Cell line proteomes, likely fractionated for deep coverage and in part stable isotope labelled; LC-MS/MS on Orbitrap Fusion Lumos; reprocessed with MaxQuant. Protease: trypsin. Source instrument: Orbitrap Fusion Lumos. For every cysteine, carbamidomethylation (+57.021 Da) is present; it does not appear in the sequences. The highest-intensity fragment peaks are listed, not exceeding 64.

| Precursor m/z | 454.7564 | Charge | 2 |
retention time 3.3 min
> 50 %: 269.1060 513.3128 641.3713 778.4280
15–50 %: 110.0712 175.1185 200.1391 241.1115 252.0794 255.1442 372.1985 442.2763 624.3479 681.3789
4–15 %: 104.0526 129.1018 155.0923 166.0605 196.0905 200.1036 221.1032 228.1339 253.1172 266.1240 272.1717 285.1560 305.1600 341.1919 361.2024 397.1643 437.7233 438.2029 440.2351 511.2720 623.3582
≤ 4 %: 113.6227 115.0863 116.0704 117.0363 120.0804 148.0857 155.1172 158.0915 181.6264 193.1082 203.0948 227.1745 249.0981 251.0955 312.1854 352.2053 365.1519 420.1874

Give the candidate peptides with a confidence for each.
1) NLGLAHQR [95%]

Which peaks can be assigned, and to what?
110.0712 -> immonium H; 158.0915 -> y1-NH3; 175.1185 -> y1; 200.1391 -> a2; 228.1339 -> b2; 285.1560 -> b3; 341.1919 -> y6^2+; 440.2351 -> y3; 511.2720 -> y4; 681.3789 -> y6

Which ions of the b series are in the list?
b2 and b3.

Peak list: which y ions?
y1, y3, y4 and y6.

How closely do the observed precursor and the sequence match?
From the calculated m/z, 454.7567, an error of -0.6 ppm follows.